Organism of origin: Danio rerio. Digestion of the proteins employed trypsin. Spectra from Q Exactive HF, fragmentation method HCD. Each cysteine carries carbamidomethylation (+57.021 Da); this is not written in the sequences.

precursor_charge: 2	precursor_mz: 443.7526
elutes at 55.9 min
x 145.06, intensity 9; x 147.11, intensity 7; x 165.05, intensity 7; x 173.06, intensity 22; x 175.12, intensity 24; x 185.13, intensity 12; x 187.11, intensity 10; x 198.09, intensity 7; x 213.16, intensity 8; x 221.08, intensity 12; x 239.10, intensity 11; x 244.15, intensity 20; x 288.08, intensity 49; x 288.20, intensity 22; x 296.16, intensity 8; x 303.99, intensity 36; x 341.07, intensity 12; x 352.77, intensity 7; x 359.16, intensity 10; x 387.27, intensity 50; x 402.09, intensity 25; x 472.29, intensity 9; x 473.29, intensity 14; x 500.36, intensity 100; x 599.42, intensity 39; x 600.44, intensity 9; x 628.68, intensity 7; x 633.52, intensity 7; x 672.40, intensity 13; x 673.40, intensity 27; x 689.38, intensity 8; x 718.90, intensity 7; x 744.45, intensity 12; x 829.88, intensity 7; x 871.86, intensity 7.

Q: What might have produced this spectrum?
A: DGDVLVLR
Reliability: 0.99

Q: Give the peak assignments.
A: 145.06: a2, 173.06: b2, 175.12: y1, 213.16: int. VL, 288.08: b3, 288.20: y2, 387.27: y3, 500.36: y4, 599.42: y5

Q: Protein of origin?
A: Protein DDI1 homolog 2 (ddi2, Q6TH22), residues 68 to 75.

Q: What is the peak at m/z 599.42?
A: The peak at m/z 599.42 comes from y5, that is, the last 5 residues (VLVLR), charge 1+.

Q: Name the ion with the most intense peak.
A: Identity of m/z 500.36: y4 - the last 4 residues (LVLR), charge 1+.